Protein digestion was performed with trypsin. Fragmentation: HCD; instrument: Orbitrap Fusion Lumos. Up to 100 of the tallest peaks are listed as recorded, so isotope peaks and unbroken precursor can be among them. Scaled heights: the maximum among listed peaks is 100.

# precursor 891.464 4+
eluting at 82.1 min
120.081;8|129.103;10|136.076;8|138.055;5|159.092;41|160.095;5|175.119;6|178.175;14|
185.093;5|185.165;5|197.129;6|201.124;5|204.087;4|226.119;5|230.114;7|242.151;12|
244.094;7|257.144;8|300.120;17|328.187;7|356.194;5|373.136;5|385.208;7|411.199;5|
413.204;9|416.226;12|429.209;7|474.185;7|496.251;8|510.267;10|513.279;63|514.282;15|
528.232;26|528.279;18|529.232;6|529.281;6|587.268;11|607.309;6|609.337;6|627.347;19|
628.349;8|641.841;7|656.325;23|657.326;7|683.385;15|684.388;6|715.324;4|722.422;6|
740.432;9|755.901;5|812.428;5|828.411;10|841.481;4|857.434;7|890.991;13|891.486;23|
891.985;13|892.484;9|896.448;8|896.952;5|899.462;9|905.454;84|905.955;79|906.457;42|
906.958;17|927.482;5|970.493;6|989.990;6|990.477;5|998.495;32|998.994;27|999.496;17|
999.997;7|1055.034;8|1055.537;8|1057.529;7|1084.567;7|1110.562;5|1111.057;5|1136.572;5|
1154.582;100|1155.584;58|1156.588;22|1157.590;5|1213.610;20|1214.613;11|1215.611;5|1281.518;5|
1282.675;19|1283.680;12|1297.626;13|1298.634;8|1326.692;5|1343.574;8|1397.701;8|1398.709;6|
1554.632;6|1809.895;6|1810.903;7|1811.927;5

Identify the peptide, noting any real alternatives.
#1 TAGAQVVLTDQELQLWPSDLDKPSASEGLPPGSR [high]

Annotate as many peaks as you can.
159.092 imm W, 160.095 imm W M+1, 175.119 y1, 185.093 PS internal, 230.114 b3, 242.151 LQ internal, 244.094 DQ internal, 257.144 y5(2+), 300.120 PSD internal, 356.194 GAQV internal, 373.136 DQE internal, 411.199 b5-H2O, 413.204 PSDL internal, 416.226 y4, 429.209 b5, 474.185 TDQE internal, 496.251 y5-NH3, 510.267 b6-H2O, 513.279 y5, 514.282 y5 M+1, 528.232 PSDLD internal, 528.279 b6, 529.232 PSDLD internal M+1, 529.281 b6 M+1, 609.337 b7-H2O, 627.347 b7, 628.349 b7 M+1, 641.841 y13(2+), 656.325 PSDLDK internal, 657.326 PSDLDK internal M+1, 683.385 y7, 684.388 y7 M+1, 722.422 b8-H2O, 740.432 b8, 755.901 y15(2+), 812.428 y8, 841.481 b9, 896.448 y18-H2O(2+), 896.952 y18-H2O(2+) M+1, 899.462 y9, 905.454 y18(2+), 905.955 y18(2+) M+1, 906.457 y18(2+) M+2, 906.958 y18(2+) M+3, 970.493 y10, 989.990 y19-NH3(2+), 998.495 y19(2+), 998.994 y19(2+) M+1, 999.496 y19(2+) M+2, 999.997 y19(2+) M+3, 1055.034 y20(2+), 1055.537 y20(2+) M+1, 1057.529 y11, 1084.567 b11, 1110.562 y21-NH3(2+), 1111.057 y21-NH3(2+) M+1, 1136.572 y12-H2O, 1154.582 y12, 1155.584 y12 M+1, 1156.588 y12 M+2, 1157.590 y12 M+3, 1213.610 b12, 1214.613 b12 M+1, 1215.611 b12 M+2, 1282.675 y13, 1283.680 y13 M+1, 1326.692 b13, 1397.701 y14, 1398.709 y14 M+1, 1809.895 y18, 1810.903 y18 M+1

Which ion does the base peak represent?
The ion y12 gives the peak at m/z 1154.582; it corresponds to the last 12 residues (PSASEGLPPGSR), charge 1+.

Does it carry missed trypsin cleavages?
Missed sites: 0.